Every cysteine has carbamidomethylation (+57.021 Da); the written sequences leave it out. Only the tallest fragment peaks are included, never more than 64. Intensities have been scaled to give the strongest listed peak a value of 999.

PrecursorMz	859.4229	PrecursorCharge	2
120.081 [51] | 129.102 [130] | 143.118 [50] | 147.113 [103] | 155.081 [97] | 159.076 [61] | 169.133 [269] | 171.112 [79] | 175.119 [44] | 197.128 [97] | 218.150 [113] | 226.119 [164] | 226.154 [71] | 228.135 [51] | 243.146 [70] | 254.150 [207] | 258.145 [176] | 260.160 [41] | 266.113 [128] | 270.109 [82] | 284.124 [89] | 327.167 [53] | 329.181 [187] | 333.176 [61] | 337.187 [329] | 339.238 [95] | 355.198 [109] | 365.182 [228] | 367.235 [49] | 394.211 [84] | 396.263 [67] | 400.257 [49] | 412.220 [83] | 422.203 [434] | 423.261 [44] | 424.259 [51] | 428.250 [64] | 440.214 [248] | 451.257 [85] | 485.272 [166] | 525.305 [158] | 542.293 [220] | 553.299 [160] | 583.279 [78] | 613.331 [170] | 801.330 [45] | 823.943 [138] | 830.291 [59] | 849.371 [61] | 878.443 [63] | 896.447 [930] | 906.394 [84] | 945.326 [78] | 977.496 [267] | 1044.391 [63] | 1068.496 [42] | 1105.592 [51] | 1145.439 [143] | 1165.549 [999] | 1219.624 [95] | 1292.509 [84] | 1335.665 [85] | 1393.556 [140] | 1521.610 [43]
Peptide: EGPVGIPGDPGEAGPAGP(ox)K - leaning / EGPVGIPGDPGEAGP(ox)AGPK - doubtful
Fragment ions (best match):
* 147.113 = y1
* 260.160 = y2
* 485.272 = y5
* 542.293 = y6
* 613.331 = y7
* 896.447 = y10
* 1068.496 = y12
* 1165.549 = y13
* 583.279 = y13²⁺
* 1335.665 = y15
* 284.124 = b3
* 440.214 = b5
* 553.299 = b6
* 129.102 = y1-H2O
* 878.443 = y10-H2O
* 266.113 = b3-H2O
* 365.182 = b4-H2O
* 422.203 = b5-H2O
* 159.076 = a2
* 412.220 = a5
* 525.305 = a6
* 143.118 = GI-CO internal
* 155.081 = GP internal
* 169.133 = PV-CO internal
* 171.112 = GI internal
* 197.128 = PV internal
* 226.119 = AGP internal
* 254.150 = GPV internal
* 270.109 = PGD internal
* 367.235 = PVGI internal

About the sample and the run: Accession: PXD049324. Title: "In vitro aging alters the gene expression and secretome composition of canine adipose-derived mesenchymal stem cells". The biological source of the sample is Canis lupus familiaris. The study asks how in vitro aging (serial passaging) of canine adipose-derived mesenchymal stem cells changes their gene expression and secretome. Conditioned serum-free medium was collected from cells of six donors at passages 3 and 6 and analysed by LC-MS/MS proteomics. Sample details: strain: adipose-derived mesenchymal stem cells; material: secretome (conditioned culture medium); health: healthy donor; medium: serum-free DMEM low glucose, 48 h; extract: TCA/deoxycholate protein precipitation, trypsin digest. Proteins were cut into peptides with trypsin. The experiment used Q Exactive Plus as its mass spectrometer.